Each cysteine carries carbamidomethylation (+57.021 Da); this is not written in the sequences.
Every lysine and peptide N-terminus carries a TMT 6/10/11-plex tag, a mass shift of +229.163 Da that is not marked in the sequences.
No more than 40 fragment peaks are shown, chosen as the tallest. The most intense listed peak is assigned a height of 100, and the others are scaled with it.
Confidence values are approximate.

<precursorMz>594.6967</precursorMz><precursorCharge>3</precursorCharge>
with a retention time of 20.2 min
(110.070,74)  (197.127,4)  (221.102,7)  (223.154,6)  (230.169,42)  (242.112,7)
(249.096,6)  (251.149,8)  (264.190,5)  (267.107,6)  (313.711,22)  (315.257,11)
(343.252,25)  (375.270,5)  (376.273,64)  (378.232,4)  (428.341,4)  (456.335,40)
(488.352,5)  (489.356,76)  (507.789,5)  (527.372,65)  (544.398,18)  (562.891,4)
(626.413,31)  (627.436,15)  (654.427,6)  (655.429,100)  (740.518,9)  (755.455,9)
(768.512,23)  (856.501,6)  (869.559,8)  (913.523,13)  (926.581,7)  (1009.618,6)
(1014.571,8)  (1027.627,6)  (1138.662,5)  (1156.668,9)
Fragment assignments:
376.273 → y1 +K
489.356 → y2 +L
626.413 → y3 +H
313.711 → y3++
755.455 → y4 +E
378.232 → y4++
856.501 → y5 +T
913.523 → y6 +G
1014.571 → y7 +T
507.789 → y7++
343.252 → b1 +I
456.335 → b2 +L
527.372 → b3 +A
655.429 → b4 +Q
768.512 → b5 +I
869.559 → b6 +T
926.581 → b7 +G
1027.627 → b8 +T
1156.668 → b9 +E
1009.618 → b8-H2O
1138.662 → b9-H2O
315.257 → a1
428.341 → a2
627.436 → a4
740.518 → a5
223.154 → int. HL-CO
249.096 → int. EH-H2O
251.149 → int. HL
267.107 → int. EH
110.070 → imm. H
230.169 → whole tag
Proposed peptide: ILAQITGTEHLK
Confidence in the match: near certain, 99%
PTMs: only the fixed ones | Chemical formula: C75[13C]8H142N18[15N]2O22 | Intensity explained: 92% | Bonds covered: 11 of 11 | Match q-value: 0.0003 | Neutral mass: 1781.068 Da | Stretches of unproven order: none

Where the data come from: The protease used was trypsin. Which fragmentation method? HCD.